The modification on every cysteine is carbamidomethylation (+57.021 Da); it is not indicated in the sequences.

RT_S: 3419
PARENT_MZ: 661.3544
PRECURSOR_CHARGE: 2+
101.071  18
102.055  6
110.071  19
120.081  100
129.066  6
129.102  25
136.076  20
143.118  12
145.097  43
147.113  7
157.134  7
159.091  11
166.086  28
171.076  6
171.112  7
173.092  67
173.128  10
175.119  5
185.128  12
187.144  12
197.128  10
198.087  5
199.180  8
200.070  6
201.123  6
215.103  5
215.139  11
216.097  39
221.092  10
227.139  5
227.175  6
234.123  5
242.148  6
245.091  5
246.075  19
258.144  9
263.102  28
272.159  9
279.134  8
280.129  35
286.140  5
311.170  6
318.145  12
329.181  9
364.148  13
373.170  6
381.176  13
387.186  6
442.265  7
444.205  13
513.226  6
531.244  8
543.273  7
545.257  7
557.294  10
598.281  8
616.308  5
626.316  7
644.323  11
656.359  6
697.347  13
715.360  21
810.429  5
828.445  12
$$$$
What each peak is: 120.081 -> imm. F; 143.118 -> int(AV-CO); 145.097 -> a2+; 157.134 -> int(IA-CO); 166.086 -> y1+; 171.112 -> int(AV); 173.092 -> b2+; 185.128 -> int(IA); 187.144 -> int(LT-CO); 197.128 -> int(LT-H2O); 198.087 -> int(TN-H2O); 199.180 -> int(LL-CO); 215.103 -> int(VD); 215.139 -> int(LT); 216.097 -> int(TN); 227.175 -> int(LL); 242.148 -> int(GIA); 258.144 -> int(SGI); 263.102 -> y2-NH3+; 272.159 -> b3+; 280.129 -> y2+; 286.140 -> int(AVD); 311.170 -> int(LTN-H2O); 329.181 -> int(LTN); 364.148 -> y3-NH3+; 373.170 -> int(AVDS); 381.176 -> y3+; 387.186 -> b4+; 442.265 -> int(LLTN); 513.226 -> b6-H2O+; 531.244 -> b6+; 626.316 -> b7-H2O+; 644.323 -> b7+; 697.347 -> b8-H2O+; 715.360 -> b8+; 810.429 -> b9-H2O+; 828.445 -> b9+
Likeliest peptide: TAVDSGIALLTNF (confident)
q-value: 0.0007
Cleavage: one end was not made by the enzyme

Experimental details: Recorded for this sample: material: liver. The protein sample was treated with trypsin for digestion. The spectra were recorded with HCD fragmentation.